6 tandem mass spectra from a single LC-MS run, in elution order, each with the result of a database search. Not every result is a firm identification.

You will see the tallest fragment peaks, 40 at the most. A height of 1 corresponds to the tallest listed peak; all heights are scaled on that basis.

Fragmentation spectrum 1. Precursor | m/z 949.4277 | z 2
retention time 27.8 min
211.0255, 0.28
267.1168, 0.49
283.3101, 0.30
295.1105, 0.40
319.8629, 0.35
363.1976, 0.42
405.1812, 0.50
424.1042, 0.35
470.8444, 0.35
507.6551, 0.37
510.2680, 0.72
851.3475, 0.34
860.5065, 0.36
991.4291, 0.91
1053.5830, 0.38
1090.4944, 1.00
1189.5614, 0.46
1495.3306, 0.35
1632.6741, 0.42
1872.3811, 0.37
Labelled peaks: 267.12 is a2; 295.11 is b2; 363.20 is y3; 510.27 is y4; 991.43 is y8; 1090.49 is y9; 1189.56 is y10
Proposed peptide: YMVSNNVVN(deam)HNDFTSR
Confidence: tentative
Close rivals: YMVSNNVVNHN(deam)DFTSR (speculative)
Measured neutral mass: 1896.841 Da

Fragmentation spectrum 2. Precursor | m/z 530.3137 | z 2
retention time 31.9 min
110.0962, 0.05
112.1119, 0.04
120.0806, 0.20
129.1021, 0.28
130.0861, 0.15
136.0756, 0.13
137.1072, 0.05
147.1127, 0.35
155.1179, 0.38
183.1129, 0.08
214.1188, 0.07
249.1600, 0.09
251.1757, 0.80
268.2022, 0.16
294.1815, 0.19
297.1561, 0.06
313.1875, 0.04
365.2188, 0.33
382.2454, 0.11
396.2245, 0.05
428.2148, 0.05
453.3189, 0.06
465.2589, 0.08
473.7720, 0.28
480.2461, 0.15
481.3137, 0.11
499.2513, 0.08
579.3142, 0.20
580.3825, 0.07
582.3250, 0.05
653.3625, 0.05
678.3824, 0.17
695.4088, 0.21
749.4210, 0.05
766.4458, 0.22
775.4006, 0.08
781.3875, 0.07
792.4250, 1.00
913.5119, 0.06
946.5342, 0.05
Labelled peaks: none
Proposed peptide: no reliable match
Measured neutral mass: 1058.613 Da

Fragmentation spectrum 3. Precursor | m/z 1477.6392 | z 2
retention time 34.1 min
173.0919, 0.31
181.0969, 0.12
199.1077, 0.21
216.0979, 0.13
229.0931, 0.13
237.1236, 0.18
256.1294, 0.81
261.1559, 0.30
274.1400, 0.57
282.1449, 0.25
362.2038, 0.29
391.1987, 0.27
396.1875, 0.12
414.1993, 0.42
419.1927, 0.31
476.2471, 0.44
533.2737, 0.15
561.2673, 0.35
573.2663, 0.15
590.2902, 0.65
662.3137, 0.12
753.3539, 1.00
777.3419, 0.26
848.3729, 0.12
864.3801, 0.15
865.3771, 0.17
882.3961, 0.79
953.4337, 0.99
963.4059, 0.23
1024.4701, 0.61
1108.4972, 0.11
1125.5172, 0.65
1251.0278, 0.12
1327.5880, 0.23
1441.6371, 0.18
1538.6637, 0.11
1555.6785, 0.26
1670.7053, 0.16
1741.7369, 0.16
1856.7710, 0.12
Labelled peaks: 173.09 is b2; 181.10 is int PT-H2O; 199.11 is int PT; 216.10 is int TN; 229.09 is int NN; 256.13 is b3-H2O; 261.16 is y2; 274.14 is b3; 362.20 is y3; 414.20 is int PTTN; 419.19 is b4-H2O; 476.25 is y4; 561.27 is int PTTNF; 573.27 is y5-NH3; 590.29 is y5; 662.31 is int PTTNFT; 753.35 is y6; 864.38 is y7-H2O; 865.38 is y7-NH3; 882.40 is y7; 953.43 is y8; 1024.47 is y9; 1108.50 is y10-NH3; 1125.52 is y10; 1251.03 is y22-NH3++; 1327.59 is y11; 1441.64 is y12; 1538.66 is y13-NH3; 1555.68 is y13; 1670.71 is y14; 1741.74 is y15; 1856.77 is y16
Proposed peptide: TATYPTTNFTDADNNW(ox)TAAEYNNTNK
Confidence: good
Close rivals: none in contention
Theoretical neutral mass: 2953.2638 Da; Bond coverage: 17 of 25; Measured neutral mass: 2953.264 Da

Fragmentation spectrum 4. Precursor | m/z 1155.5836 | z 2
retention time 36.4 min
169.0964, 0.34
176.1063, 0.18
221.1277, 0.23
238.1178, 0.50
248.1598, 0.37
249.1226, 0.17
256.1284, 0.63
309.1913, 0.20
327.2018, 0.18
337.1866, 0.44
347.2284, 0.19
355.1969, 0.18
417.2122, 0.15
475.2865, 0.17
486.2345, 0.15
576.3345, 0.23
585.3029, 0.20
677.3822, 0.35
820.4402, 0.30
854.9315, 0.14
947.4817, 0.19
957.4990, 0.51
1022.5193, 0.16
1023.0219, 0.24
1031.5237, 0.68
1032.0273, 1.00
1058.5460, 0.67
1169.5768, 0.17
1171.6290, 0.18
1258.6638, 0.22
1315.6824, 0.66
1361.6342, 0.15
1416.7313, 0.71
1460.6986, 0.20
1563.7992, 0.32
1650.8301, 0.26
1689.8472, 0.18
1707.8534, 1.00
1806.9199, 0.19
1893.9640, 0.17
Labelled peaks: 169.10 is int PA; 221.13 is a2; 238.12 is int PAS-H2O; 248.16 is y2; 249.12 is b2; 256.13 is int PAS; 347.23 is y3; 355.20 is int PASV; 417.21 is b4; 475.29 is y5; 486.23 is b5-H2O; 576.33 is y6; 585.30 is b6-H2O; 677.38 is y7; 820.44 is y8; 947.48 is y19++; 957.50 is y9; 1022.52 is y21-H2O++; 1023.02 is y21-H2O++ iso1; 1031.52 is y21++; 1032.03 is y21++ iso1; 1058.55 is y10; 1171.63 is y11; 1258.66 is y12; 1315.68 is y13; 1416.73 is y14; 1563.80 is y15; 1650.83 is y16; 1689.85 is y17-H2O; 1707.85 is y17; 1806.92 is y18; 1893.96 is y19
Proposed peptide: FTPASVGSFTGSITHE(me)TTGAVTK
Confidence: good
Close rivals: none in contention
Theoretical neutral mass: 2309.1539 Da; Bond coverage: 18 of 22; Measured neutral mass: 2309.153 Da

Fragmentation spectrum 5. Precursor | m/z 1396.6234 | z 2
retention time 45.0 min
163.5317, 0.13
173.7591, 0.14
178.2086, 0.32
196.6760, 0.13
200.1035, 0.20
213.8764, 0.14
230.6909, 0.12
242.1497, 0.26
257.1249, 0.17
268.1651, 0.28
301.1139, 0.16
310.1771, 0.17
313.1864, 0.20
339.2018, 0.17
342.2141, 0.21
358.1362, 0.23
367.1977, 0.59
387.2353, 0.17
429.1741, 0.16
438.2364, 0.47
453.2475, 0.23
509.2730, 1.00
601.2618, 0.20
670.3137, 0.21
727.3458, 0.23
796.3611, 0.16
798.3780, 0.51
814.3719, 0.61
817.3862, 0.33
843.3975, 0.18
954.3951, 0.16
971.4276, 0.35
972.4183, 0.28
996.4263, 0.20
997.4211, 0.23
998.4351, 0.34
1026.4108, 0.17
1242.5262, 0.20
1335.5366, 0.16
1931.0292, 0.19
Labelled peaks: 200.10 is int AQ; 242.15 is b3; 257.12 is int AGQ; 301.11 is int QGD; 310.18 is y2; 313.19 is b4; 358.14 is int GQGD; 367.20 is y3; 438.24 is y4; 509.27 is y5; 670.31 is b8; 727.35 is y6; 796.36 is y7-H2O; 814.37 is y7; 817.39 is b9; 1335.54 is y11
Proposed peptide: LGAAGQGDFLAQADAAGM(ox)MWSW(diox)AAGYK
Confidence: speculative
Close rivals: LGAAGQGDFLAQADAAGMM(ox)WSW(diox)AAGYK (speculative); LGAAGQGDFLAQADAAGMMW(ox)SW(diox)AAGYK (speculative)
Measured neutral mass: 2791.232 Da

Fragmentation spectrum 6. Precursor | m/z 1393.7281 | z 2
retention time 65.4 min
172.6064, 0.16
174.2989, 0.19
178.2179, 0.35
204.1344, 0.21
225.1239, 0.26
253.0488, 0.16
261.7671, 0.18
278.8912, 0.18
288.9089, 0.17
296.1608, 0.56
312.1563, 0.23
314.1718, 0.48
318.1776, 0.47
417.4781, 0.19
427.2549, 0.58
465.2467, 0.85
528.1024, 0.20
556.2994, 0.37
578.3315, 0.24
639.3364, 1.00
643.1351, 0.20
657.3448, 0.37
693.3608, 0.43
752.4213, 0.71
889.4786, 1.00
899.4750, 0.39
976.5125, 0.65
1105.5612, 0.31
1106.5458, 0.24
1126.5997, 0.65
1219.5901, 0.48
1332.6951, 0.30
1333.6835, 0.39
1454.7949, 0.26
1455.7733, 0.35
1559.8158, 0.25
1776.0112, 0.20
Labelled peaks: 204.13 is y2; 225.12 is b2-H2O; 296.16 is b3-H2O; 312.16 is int PVD; 314.17 is b3; 318.18 is y3; 427.25 is b4; 465.25 is y4; 556.30 is b5; 578.33 is y5; 639.34 is b6-H2O; 657.34 is b6; 693.36 is y6; 752.42 is b7-H2O; 889.48 is y8; 899.48 is b8; 976.51 is y9; 1105.56 is y10; 1126.60 is b10; 1219.59 is y11; 1332.70 is y12; 1454.79 is b13; 1559.82 is y14
Proposed peptide: (ac)-LSALETIENLTNLLNESPVDIFNGK
Confidence: good
Close rivals: none in contention
Theoretical neutral mass: 2785.4386 Da; Bond coverage: 17 of 24; Measured neutral mass: 2785.442 Da

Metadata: The sample analysed here came from Flavobacterium johnsoniae UW101. Experimental condition: strain: UW101; extract: SDS-PAGE gel bands, trypsin digest. Peptides were produced with trypsin as the protease. Spectrometer: Orbitrap Fusion Lumos.